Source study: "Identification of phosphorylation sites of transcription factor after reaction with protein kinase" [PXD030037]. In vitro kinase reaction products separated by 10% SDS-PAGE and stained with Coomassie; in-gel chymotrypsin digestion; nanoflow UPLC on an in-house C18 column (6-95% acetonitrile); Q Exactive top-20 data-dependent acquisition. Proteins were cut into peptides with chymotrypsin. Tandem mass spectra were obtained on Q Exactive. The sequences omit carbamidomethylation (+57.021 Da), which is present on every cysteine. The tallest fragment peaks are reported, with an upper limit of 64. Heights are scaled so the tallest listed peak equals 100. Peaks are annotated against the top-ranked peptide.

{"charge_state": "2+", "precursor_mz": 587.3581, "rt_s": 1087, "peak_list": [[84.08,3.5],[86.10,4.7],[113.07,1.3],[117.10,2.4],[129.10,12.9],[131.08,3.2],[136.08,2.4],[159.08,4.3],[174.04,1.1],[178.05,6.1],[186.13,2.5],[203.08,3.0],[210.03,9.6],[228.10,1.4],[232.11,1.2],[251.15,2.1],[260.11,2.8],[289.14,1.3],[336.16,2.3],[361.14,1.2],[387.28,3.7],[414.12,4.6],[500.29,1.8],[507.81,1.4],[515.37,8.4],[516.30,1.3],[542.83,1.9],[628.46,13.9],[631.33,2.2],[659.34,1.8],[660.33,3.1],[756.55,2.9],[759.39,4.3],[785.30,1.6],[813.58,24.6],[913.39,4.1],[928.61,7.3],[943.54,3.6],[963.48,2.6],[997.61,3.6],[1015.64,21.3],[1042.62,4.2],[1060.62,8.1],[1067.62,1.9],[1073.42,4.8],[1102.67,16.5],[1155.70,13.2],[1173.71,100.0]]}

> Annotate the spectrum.
387.28 = y3, 515.37 = y4, 628.46 = y5, 756.55 = y6, 813.58 = y7, 928.61 = y8, 1015.64 = y9, 1102.67 = y10, 159.08 = b2, 361.14 = b4, 659.34 = b7, 943.54 = b9, 1042.62 = b10, 542.83 = y10-H2O²⁺, 228.10 = b3-H2O, 131.08 = a2, 1173.71 = p, 84.08 = immonium K-NH3, 86.10 = immonium L/I

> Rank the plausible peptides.
ASSDGKIKRVL
Certainty: 99%

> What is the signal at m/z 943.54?
The signal at m/z 943.54 is annotated b9: the first 9 residues (ASSDGKIKR), charge 1+.

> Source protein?
Mitogen-activated protein kinase (DVH24_019945, A0A498I537), residues 13 to 23.